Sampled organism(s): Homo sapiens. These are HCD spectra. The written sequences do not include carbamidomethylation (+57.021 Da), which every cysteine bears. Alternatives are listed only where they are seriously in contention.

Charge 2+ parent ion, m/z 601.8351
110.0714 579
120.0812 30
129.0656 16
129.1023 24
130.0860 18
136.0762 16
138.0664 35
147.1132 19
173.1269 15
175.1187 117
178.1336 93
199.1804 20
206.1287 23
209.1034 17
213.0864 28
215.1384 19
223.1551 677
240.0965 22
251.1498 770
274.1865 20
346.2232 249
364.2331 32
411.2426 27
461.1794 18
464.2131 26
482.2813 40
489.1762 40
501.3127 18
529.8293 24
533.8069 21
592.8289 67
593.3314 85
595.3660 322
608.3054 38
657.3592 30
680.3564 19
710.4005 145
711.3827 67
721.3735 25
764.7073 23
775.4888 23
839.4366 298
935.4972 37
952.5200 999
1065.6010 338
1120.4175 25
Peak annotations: 175.12 [y1 +R]; 274.19 [y2 +V]; 411.24 [y3 +H]; 482.28 [y4 +A]; 595.37 [y5 +I]; 839.44 [y7 +ED]; 952.52 [y8 +L]; 1065.60 [y9 +L]; 251.15 [b2 +HL]; 364.23 [b3 +L]; 608.31 [b5 +ED]; 935.50 [y8-17]; 346.22 [b3-18]; 223.16 [a2]; 592.83 [precursor-18^2]; 209.10 [AH internal]; 110.07 [imm H]; 593.33 [precursor-18^2 M+1]
Proposed peptide: HLLEDIAHVR
P(correct): 0.99
Modifications: none; Explained intensity: 84%; Species: Homo sapiens; Order not fixed by the main ion series: E4-D5